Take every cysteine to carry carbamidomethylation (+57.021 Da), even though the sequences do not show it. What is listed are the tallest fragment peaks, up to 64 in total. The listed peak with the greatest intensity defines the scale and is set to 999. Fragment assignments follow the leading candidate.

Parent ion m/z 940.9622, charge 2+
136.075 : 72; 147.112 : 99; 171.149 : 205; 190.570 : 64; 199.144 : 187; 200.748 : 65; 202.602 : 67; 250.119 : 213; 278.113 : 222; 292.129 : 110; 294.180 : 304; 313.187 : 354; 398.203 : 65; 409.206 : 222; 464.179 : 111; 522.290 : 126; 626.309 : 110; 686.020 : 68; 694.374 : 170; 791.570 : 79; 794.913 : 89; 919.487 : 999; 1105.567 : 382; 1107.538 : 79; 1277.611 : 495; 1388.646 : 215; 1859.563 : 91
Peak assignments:
immonium Y	136.075
y(1)	147.112
a(2)	171.149
b(2)	199.144
internal NY-CO	250.119
internal NY	278.113
internal YQ	292.129
y(2)	294.180
b(3)	313.187
internal PQTA	398.203
y(3)	409.206
internal YQGD	464.179
y(4)	522.290
internal PQTAID	626.309
y(6)	694.374
y(8)	919.487
y(9)	1105.567
y(11)	1277.611
y(12)-NH3	1388.646
Possible sequences:
#1 VVNYQGDWPQTAIDFK [almost certain]
Formula: C87H125N21O26
Intensity explained: 89%
Cleavages seen: 10 of 15
Neutral mass: 1879.910 Da
Cleavage: one end was not made by the enzyme
Order not fixed by the main ion series: Y4-Q5, G6-D7, P9-Q10, T11-A12

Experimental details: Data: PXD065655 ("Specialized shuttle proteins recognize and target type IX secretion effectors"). Species sampled: Flavobacterium johnsoniae. The sample: strain: CJ1827 (streptomycin-resistant derivative of ATCC 17061); material: cell lysate; medium: Casitone Yeast Extract (CYE); extract: anti-GFP co-immunoprecipitation after DSSO cross-linking. For digestion, trypsin was used. Acquisition instrument: Q Exactive Plus. Processing: isotope clusters collapsed and converted to charge 1; other peaks left as measured.